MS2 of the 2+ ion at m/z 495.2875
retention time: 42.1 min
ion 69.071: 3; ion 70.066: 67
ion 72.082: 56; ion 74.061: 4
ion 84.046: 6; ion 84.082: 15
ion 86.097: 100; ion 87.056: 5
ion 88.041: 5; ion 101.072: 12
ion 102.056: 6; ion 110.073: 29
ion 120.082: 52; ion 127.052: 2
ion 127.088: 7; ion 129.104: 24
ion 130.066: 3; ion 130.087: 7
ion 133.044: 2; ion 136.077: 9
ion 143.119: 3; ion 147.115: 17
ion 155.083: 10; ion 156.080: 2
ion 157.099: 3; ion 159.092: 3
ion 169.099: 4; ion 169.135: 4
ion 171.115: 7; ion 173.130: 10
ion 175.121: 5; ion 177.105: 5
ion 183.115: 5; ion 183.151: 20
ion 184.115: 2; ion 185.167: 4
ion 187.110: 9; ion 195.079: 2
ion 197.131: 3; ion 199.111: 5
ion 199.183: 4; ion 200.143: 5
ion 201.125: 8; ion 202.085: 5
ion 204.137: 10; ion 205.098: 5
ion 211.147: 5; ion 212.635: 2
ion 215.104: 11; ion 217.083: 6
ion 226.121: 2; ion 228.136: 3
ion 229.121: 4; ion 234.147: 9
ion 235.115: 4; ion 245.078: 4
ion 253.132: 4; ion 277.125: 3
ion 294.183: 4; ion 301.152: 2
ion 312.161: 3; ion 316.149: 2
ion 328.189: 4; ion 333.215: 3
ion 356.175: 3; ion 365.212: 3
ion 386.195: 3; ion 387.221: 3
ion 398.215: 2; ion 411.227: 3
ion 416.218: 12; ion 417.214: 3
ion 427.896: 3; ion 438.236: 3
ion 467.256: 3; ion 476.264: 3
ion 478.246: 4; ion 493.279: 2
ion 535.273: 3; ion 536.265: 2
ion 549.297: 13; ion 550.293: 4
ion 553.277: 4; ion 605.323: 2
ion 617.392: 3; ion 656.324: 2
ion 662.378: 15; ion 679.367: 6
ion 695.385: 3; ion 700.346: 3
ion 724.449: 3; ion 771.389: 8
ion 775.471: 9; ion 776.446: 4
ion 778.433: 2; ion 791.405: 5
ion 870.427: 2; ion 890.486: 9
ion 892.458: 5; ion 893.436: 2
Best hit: VDILSEVSK
Probability correct: 90%
Other contenders: -
Molecular formula: C43H76N10O16; Monoisotopic mass: 988.5441 Da; Precursor error: +16.5 ppm; Matched intensity: 39%; Bonds covered: 7 of 8; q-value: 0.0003; Species: Homo sapiens; Cleavage: one end was not made by the enzyme; Residues the ladder does not order: S5-E6
Annotated peaks: 86.097 L/I immonium, 72.082 V immonium, 129.104 y1-H2O, 147.115 y1, 662.378 y6, 84.082 K-NH3 immonium, 549.297 y5, 215.104 b2, 187.110 a2, 234.147 y2, 890.486 y8, 775.471 y7, 130.087 y1-NH3, 84.046 E-H2O immonium, 102.056 E immonium, 88.041 D immonium, 328.189 b3, 333.215 y3

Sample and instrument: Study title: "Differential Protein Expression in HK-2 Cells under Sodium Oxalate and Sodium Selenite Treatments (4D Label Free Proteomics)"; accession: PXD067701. The biological material was derived from Homo sapiens. Conditions of this sample: strain: HK-2; material: cells. enzyme=trypsin. Spectra were recorded on Q Exactive using HCD fragmentation.